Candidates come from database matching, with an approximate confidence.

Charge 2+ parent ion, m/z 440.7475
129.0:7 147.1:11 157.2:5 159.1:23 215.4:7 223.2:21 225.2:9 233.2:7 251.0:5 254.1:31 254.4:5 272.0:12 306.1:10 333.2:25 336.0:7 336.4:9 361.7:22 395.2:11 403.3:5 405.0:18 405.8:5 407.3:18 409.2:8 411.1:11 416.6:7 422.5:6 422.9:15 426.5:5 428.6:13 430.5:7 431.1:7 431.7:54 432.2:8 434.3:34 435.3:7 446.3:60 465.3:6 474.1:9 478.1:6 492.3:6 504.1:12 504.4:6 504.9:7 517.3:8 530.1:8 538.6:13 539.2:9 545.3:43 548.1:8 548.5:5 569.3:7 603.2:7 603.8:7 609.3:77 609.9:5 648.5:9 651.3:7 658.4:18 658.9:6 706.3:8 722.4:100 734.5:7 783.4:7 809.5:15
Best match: ASIYLWK (confident, 99%)
Mods: none
Theoretical neutral mass: 879.4854 Da
Mass error: -5.7 ppm
Explained intensity: 45%
Cleavages seen: 6 of 6
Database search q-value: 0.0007
Neutral mass: 879.480 Da
Assignments:
- y5, 722.4
- y4, 609.3
- y3, 446.3
- parent-H2O 2+, 431.7
- b3-H2O, 254.1
- y2, 333.2
- y5 2+, 361.7
- y6, 809.5
- b3, 272.0
- y1, 147.1
- y1-H2O, 129.0
- b6, 734.5

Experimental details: Sampled organism(s): Prymnesium parvum. The sample: strain: 12B1; material: lyophilized cell pellet; extract: tryptic peptides (urea/SDS lysate). The peptides come from proteins digested with trypsin. MS instrument: Orbitrap Fusion | fragmentation: CID. Fragments were measured at unit resolution, so match them within 0.5 m/z.